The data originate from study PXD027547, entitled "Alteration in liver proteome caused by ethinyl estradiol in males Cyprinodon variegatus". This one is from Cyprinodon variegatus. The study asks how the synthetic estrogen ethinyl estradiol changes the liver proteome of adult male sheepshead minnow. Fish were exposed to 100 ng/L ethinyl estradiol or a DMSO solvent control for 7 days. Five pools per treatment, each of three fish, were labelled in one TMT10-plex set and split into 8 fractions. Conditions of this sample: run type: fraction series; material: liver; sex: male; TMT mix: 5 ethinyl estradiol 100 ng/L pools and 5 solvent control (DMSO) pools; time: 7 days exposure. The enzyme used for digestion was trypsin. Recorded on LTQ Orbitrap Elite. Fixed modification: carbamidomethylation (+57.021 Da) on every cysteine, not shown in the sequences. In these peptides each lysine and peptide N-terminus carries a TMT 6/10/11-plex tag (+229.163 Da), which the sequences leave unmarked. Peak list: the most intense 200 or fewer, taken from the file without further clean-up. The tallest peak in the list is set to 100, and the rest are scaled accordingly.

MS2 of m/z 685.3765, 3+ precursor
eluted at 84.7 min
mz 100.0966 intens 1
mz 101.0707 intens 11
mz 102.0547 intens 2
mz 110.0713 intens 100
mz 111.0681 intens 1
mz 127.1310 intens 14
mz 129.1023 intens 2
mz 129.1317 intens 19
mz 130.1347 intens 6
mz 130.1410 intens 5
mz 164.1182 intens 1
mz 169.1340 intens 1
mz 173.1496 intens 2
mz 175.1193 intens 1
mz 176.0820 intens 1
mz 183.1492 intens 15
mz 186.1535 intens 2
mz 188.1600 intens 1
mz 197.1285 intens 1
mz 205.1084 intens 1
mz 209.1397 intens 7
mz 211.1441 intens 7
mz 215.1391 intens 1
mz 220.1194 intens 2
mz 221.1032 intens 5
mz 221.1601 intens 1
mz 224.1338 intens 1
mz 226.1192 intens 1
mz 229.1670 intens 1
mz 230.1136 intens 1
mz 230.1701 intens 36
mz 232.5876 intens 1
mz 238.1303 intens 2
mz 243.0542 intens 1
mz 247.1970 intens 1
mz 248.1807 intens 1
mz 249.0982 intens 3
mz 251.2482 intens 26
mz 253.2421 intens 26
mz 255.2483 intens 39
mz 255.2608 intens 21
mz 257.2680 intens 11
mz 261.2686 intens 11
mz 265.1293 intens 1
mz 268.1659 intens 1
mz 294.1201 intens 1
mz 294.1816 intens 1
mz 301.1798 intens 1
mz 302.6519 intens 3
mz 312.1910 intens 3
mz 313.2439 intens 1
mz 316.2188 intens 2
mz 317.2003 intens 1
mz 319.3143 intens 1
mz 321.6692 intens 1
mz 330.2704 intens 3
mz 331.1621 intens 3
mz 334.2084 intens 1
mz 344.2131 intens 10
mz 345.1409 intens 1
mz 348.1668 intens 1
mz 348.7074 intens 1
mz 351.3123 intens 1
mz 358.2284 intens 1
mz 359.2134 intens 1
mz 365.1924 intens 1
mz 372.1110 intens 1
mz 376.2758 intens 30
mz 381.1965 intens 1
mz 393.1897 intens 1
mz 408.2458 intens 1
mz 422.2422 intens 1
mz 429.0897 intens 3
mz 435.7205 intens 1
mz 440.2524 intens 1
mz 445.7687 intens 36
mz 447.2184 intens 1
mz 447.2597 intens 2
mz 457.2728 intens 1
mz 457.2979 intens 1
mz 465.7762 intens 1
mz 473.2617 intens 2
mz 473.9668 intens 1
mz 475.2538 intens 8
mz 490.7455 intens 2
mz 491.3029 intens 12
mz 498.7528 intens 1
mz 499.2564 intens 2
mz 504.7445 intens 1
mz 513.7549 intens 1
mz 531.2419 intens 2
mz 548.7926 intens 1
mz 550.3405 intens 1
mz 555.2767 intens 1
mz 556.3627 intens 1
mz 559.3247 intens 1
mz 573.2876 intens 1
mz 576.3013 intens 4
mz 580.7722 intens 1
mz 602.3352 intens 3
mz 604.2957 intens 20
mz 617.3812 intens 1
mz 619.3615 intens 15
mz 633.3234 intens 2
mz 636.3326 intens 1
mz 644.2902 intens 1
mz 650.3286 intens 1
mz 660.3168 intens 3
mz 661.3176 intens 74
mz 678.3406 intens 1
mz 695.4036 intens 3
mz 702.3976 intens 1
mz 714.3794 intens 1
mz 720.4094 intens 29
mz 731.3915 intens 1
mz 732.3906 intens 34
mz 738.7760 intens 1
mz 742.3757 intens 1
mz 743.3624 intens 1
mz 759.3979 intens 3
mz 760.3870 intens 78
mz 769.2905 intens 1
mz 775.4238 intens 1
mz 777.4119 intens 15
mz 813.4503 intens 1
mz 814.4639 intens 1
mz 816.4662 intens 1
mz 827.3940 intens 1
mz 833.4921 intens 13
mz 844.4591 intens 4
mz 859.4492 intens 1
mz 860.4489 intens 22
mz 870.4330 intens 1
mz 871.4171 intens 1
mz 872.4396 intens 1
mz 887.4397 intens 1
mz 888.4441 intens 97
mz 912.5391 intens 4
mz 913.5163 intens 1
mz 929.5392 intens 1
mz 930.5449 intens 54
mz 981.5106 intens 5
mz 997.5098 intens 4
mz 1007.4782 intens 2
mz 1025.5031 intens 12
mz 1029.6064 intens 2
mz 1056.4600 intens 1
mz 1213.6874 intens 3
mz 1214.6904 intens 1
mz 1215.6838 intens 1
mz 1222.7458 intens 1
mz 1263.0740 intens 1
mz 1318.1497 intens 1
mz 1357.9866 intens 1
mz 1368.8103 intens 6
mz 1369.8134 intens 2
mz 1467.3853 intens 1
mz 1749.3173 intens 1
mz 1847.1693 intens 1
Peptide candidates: {"NMEGVQHVPLTQDK": 0.99}
Modifications: only the fixed ones
Formula: C83[13C]8H150N22[15N]2O27S
Error: +2.2 ppm
Share of listed intensity explained: 71%
Bonds covered: 13 of 13
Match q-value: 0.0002
Source protein: Proteasome subunit beta (A0A3Q2CSY2)
Position in protein: 181-194
Taxon: Cyprinodon variegatus
Precursor neutral mass: 2053.108 Da
Order not shown by the fragments: none
What each peak is: Q immonium at 101.07, E immonium at 102.05, H immonium at 110.07, tag reporter at 127.13, tag reporter at 129.13, tag reporter at 130.13, tag reporter at 130.14, internal VP-28 at 169.13, internal PL-28 at 183.15, internal VP at 197.13, internal PL at 211.14, internal LT at 215.14, internal TQ at 230.11, tag ion at 230.17, internal PLT-18 at 294.18, y3-18^2 at 301.18, internal PLT at 312.19, a1 at 316.22, b1 at 344.21, internal TQD at 345.14, internal VQH at 365.19, y1 at 376.28, y5-18^2 at 408.25, internal PLTQ at 440.25, a2 at 447.26, y6^2 at 465.78, b2 at 475.25, y2 at 491.30, b7-17^2 at 504.74, internal PLTQD at 555.28, a3 at 576.30, y3-17 at 602.34, b3 at 604.30, y3 at 619.36, a4 at 633.32, b4-17 at 644.29, b4 at 661.32, y4-18 at 702.40, y4 at 720.41, a5 at 732.39, b5-18 at 742.38, b5-17 at 743.36, b5 at 760.39, y5-17 at 816.47, y5 at 833.49, a6 at 860.45, b6-18 at 870.43, b6-17 at 871.42, b6 at 888.44, y6-18 at 912.54, y6-17 at 913.52, y6 at 930.54, a7 at 997.51, b7 at 1025.50, y7 at 1029.61